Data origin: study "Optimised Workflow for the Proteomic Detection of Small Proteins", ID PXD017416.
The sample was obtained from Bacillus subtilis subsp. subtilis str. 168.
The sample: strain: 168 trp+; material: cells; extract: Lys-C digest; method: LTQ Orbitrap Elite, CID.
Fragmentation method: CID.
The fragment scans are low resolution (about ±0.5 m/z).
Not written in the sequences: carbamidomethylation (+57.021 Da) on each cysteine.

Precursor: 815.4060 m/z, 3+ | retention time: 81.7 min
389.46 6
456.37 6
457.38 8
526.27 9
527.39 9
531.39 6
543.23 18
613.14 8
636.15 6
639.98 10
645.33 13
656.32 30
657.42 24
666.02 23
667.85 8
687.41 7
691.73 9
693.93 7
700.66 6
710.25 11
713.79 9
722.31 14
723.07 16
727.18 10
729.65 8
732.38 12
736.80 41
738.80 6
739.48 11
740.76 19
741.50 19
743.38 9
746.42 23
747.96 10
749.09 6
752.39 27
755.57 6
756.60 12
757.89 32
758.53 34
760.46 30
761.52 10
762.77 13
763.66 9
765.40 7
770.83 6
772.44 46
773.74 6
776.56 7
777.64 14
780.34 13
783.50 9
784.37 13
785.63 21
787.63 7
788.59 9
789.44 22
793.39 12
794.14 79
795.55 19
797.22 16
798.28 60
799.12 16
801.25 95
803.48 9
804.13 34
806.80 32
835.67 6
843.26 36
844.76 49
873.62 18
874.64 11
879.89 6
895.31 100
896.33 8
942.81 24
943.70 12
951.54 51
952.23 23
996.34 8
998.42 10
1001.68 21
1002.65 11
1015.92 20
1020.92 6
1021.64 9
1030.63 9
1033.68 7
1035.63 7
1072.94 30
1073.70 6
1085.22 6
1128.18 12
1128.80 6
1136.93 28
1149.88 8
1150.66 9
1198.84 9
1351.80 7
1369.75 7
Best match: (+43.01)-EQNQLTSESNRLQIDQIQEK
Probability correct: 80%
Explained peaks: 526.27 b4-NH3, 543.23 b4, 636.15 y10++, 645.33 y5, 656.32 b5, 666.02 b11++, 722.31 b12++, 736.80 y12++, 739.48 b6-H2O, 743.38 y6-NH3, 758.53 y19+++, 760.46 y6, 761.52 y6 isotope, 777.64 b13-H2O++, 801.25 y13++, 835.67 y14-H2O++, 843.26 b14++, 844.76 y14++, 873.62 y7, 874.64 y7 isotope, 895.31 y15++, 951.54 y16++, 1001.68 y8, 1002.65 y8 isotope, 1015.92 y17++, 1072.94 y18++, 1085.22 b18++, 1136.93 y19++, 1149.88 b19++